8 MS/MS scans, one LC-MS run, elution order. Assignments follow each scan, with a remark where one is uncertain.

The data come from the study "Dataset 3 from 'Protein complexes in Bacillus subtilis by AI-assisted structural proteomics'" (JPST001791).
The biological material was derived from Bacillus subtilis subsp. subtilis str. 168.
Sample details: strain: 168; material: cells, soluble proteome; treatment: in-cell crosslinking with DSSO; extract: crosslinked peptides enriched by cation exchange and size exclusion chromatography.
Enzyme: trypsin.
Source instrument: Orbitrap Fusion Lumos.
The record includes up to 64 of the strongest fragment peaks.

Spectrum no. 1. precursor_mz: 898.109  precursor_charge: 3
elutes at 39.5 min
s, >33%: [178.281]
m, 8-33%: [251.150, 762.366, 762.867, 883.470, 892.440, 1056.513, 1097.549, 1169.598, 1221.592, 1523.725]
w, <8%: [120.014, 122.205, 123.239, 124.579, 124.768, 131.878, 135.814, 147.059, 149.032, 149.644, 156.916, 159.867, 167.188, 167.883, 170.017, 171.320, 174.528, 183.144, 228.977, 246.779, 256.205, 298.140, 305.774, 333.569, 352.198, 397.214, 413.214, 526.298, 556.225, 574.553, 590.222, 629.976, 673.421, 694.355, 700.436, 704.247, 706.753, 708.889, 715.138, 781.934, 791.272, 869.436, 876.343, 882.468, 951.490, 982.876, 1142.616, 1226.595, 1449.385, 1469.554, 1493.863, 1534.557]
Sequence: IHTSTATVAC[+71.0371]LPEAEEVEVDIHEK - 0.90
Protein: Peptide chain release factor 1 (prfA, P45872); Taxon: Bacillus subtilis; Measured neutral mass: 2691.305 Da
Annotation: 251.150 b2, 298.140 int PEA, 352.198 b3, 397.214 b8-H2O 2+, 413.214 y3, 526.298 y4, 556.225 int PEAEE, 694.355 b7-H2O, 762.366 y13 2+, 762.867 y13 2+ M+1, 869.436 y7, 882.468 b9, 892.440 p-NH3 3+, 1056.513 b10, 1097.549 y9, 1169.598 b11, 1221.592 y22 2+, 1226.595 y10, 1523.725 y13

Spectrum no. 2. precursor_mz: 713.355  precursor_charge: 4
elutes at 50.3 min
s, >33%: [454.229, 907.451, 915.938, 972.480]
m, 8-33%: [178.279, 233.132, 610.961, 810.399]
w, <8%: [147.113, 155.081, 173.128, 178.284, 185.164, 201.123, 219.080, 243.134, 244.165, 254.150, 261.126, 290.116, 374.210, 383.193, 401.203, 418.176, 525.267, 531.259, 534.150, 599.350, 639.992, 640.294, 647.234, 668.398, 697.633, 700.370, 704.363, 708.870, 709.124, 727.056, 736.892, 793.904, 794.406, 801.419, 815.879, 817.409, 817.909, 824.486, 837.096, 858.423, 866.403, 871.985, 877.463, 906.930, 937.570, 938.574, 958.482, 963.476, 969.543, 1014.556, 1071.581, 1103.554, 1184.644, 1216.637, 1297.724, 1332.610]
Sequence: VTAEVSPHHLLLC[+71.0371]DEDIPGLDTNYK - 0.90
Protein: Dihydroorotase (pyrC, P25995); Taxon: Bacillus subtilis; Measured neutral mass: 2849.391 Da
Annotation: 147.113 y1, 155.081 int PG, 173.128 a2, 201.123 b2, 244.165 a3, 254.150 b3-H2O, 383.193 b4-H2O, 401.203 b4, 454.229 y8 2+, 525.267 y4, 534.150 int C[+71.0371]DED, 610.961 b16 3+, 640.294 y5, 793.904 b14 2+, 794.406 b14 2+ M+1, 810.399 y7, 817.409 y21 3+, 858.423 b15 2+, 906.930 b16-H2O 2+, 907.451 y8, 915.938 b16 2+, 958.482 b9, 963.476 b17-H2O 2+, 972.480 b17 2+, 1184.644 b11, 1297.724 b12

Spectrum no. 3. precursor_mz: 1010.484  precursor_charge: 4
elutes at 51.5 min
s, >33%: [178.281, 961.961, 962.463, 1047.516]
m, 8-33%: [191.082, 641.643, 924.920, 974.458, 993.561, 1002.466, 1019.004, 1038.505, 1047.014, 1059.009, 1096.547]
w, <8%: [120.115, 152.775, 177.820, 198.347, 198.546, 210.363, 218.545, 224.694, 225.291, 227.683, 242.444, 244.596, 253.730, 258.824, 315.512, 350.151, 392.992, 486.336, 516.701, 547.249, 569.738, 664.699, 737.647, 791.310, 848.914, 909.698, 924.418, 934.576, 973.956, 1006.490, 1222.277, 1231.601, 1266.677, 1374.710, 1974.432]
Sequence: YWNQYPHQTLTASGEAVGLPEGQMGNSEVGHLNIGAGR - 0.60
Measured neutral mass: 4037.907 Da
Annotation: 350.151 b2, 641.643 y19 3+, 848.914 y17 2+, 924.418 b16 2+, 924.920 b16 2+ M+1, 961.961 y19 2+, 962.463 y19 2+ M+1, 973.956 b17 2+, 974.458 b17 2+ M+1, 993.561 y10, 1002.466 b18 2+, 1038.505 y21-NH3 2+, 1047.014 y21 2+, 1047.516 y21 2+ M+1, 1059.009 b19 2+, 1096.547 y22 2+

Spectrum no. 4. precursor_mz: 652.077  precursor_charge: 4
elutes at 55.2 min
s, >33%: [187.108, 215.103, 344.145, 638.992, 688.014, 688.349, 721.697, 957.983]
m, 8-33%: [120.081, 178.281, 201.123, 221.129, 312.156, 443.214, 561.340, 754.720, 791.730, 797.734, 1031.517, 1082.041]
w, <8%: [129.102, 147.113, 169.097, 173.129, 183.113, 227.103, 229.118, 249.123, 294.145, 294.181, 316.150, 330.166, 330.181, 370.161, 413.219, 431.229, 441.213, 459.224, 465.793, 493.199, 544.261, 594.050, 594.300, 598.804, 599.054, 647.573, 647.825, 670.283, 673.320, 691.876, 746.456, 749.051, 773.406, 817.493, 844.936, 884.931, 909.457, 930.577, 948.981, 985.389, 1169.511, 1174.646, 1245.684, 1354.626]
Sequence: DVEVTFPEEYHAEELAGKPAVFK - 0.99
Mods: none; Molecular formula: C120H177N27O38; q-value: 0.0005; Protein: Trigger factor (tig, A0AAX3RSR3); Taxon: Bacillus subtilis; Measured neutral mass: 2604.279 Da
Annotation: 120.081 immonium F, 129.102 y1-H2O, 147.113 y1, 169.097 int PA, 173.129 int VT-CO, 183.113 int VT-H2O, 187.108 a2, 201.123 int VT, 215.103 b2, 221.129 int TF-CO, 227.103 int PE, 229.118 int VE, 249.123 int TF, 294.181 y2, 312.156 int EVT-H2O, 316.150 a3, 330.166 int EVT, 344.145 b3, 443.214 b4, 465.793 y9 2+, 544.261 b5, 561.340 y5, 638.992 y17 3+, 647.573 p-H2O 4+, 647.825 p-NH3 4+, 673.320 b6-H2O, 688.014 y18 3+, 688.349 y18 3+ M+1, 721.697 y19 3+, 746.456 y7, 754.720 y20 3+, 797.734 y21 3+, 817.493 y8, 844.936 y15 2+, 909.457 y16 2+, 930.577 y9, 948.981 y17-H2O 2+, 957.983 y17 2+, 1031.517 y18 2+, 1082.041 y19 2+

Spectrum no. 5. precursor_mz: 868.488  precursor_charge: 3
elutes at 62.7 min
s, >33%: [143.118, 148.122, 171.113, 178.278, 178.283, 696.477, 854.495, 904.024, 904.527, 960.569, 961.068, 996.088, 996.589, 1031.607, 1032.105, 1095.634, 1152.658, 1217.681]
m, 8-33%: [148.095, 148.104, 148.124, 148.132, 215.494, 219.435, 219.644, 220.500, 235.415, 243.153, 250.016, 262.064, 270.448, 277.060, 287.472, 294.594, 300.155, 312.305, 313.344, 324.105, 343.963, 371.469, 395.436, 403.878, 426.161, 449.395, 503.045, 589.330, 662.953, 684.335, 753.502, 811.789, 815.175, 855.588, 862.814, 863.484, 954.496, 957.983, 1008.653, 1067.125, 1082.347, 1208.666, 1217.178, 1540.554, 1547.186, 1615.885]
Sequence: AVENGAAAIVAEREVDVNVPVIIVR - 0.90
Mods: none; Molecular formula: C114H195N33O36; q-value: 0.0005; Protein: UDP-N-acetylmuramoyl-L-alanyl-D-glutamate--2,6-diaminopimelate ligase (murE, Q03523); Taxon: Bacillus subtilis; Measured neutral mass: 2602.442 Da
Annotation: 143.118 a2, 171.113 b2, 300.155 b3, 684.335 b8, 696.477 y6, 811.789 y23 3+, 854.495 y15 2+, 862.814 p-NH3 3+, 904.024 y16 2+, 904.527 y16 2+ M+1, 954.496 b19 2+, 960.569 y17 2+, 961.068 y17 2+ M+1, 996.088 y18 2+, 996.589 y18 2+ M+1, 1008.653 y9, 1031.607 y19 2+, 1032.105 y19 2+ M+1, 1067.125 y20 2+, 1095.634 y21 2+, 1152.658 y22 2+, 1208.666 y23-NH3 2+, 1217.178 y23 2+, 1217.681 y23 2+ M+1

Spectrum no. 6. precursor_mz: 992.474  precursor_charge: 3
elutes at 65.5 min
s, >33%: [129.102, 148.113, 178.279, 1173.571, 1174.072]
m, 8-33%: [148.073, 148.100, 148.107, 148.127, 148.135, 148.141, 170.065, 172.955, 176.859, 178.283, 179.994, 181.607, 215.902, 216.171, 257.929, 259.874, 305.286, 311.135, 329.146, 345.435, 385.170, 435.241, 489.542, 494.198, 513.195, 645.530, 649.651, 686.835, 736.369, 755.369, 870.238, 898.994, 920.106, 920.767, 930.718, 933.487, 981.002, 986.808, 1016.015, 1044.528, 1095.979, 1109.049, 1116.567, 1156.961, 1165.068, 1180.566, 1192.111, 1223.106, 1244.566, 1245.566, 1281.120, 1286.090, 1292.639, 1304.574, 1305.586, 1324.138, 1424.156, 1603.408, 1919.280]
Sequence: EAQSDVEEGADFLIVKPSLSYM(+15.99)DIM(+15.99)R - 0.90
Mods: oxidation on M22 and oxidation on M25; Molecular formula: C128H203N31O46S2; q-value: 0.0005; Protein: Delta-aminolevulinic acid dehydratase (hemB, P30950); Taxon: Bacillus subtilis; Measured neutral mass: 2974.400 Da
Annotation: 311.135 b3-H2O, 329.146 b3, 435.241 y3, 513.195 b5-H2O, 686.835 y11 2+, 736.369 y12 2+, 1016.015 y17 2+, 1044.528 y18 2+, 1109.049 y19 2+, 1165.068 y20-NH3 2+, 1173.571 y20 2+, 1174.072 y20 2+ M+1, 1180.566 y10-CH4SO, 1223.106 y21 2+, 1244.566 y10, 1245.566 y10 M+1, 1324.138 y23 2+

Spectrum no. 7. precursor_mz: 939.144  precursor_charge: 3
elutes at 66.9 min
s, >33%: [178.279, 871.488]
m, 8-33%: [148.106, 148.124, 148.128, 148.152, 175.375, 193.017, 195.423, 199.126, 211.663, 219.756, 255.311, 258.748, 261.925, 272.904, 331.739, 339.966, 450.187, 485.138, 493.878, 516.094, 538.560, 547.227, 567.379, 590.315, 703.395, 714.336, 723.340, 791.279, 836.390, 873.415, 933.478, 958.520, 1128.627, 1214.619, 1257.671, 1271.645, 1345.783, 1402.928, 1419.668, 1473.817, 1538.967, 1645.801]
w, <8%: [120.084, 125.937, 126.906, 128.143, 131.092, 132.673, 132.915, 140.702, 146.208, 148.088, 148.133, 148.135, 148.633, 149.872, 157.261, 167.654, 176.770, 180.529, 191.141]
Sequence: QFLGQMDKPDVDAIEGLSPAISIDQK - 0.90
Mods: none; Molecular formula: C123H199N31O42S; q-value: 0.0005; Protein: UvrABC system protein A (uvrA, O34863); Taxon: Bacillus subtilis; Measured neutral mass: 2814.410 Da
Annotation: 590.315 y5, 703.395 y6, 714.336 b13-H2O 2+, 723.340 b13 2+, 871.488 y8, 958.520 y9, 1128.627 y11, 1257.671 y12

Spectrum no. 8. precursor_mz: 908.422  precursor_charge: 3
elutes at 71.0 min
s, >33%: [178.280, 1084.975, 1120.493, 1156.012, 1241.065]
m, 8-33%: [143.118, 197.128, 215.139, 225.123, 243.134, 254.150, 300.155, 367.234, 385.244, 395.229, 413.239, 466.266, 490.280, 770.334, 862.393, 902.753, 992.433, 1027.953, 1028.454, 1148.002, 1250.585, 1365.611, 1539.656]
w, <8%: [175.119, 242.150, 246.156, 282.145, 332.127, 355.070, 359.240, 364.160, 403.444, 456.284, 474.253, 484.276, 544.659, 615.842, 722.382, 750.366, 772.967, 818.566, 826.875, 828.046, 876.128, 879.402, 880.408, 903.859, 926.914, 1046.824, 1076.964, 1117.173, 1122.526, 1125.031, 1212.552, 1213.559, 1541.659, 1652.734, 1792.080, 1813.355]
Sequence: ELGIAANAMEALC[+71.0371]DQKDEMEMIAR - 0.90
Protein: Glutamine--fructose-6-phosphate aminotransferase [isomerizing] (glmS, P0CI73); Taxon: Bacillus subtilis; Measured neutral mass: 2722.244 Da
Annotation: 175.119 y1, 215.139 a2, 225.123 b2-H2O, 242.150 int GIA, 243.134 b2, 246.156 y2, 282.145 b3-H2O, 300.155 b3, 332.127 int AME, 359.240 y3, 385.244 a4, 395.229 b4-H2O, 413.239 b4, 456.284 a5, 466.266 b5-H2O, 484.276 b5, 490.280 y4, 722.382 b8-H2O, 750.366 y6, 770.334 y12 2+, 826.875 y13 2+, 862.393 y14 2+, 879.402 y7, 902.753 p-NH3 3+, 926.914 y15 2+, 992.433 y16 2+, 1027.953 y17 2+, 1028.454 y17 2+ M+1, 1084.975 y18 2+, 1120.493 y19 2+, 1122.526 y9, 1156.012 y20 2+, 1212.552 y21 2+, 1241.065 y22 2+, 1250.585 y10, 1365.611 y11, 1539.656 y12, 1652.734 y13